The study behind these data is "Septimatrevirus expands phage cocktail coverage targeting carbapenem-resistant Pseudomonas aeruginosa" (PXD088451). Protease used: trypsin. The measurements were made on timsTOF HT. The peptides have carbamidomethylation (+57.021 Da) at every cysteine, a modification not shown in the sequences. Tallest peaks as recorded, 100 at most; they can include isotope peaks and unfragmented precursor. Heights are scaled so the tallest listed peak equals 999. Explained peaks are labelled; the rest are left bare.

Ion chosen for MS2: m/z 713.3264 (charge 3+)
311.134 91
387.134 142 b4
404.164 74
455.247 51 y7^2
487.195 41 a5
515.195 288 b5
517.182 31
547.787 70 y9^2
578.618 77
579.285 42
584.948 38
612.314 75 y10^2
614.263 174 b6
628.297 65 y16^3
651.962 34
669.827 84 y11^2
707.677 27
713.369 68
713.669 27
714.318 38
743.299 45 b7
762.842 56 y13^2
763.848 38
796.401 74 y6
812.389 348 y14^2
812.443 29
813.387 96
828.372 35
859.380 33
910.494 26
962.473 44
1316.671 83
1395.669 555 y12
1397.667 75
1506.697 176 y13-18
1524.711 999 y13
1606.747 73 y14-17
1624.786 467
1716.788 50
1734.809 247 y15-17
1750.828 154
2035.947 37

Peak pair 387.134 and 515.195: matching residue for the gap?
Observed difference: 128.061. Matching residue: glutamine (Q). Residue mass: 128.059.

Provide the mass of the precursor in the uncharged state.
That works out to 2136.957 Da: (m/z − 1.00728) × 3.

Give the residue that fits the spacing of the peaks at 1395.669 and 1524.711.
The spacing comes out at 129.042. That corresponds to glutamate (E), residue mass 129.043.

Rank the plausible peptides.
(pyro)-QGSMQVEGDEANLHQLENR, probability 99%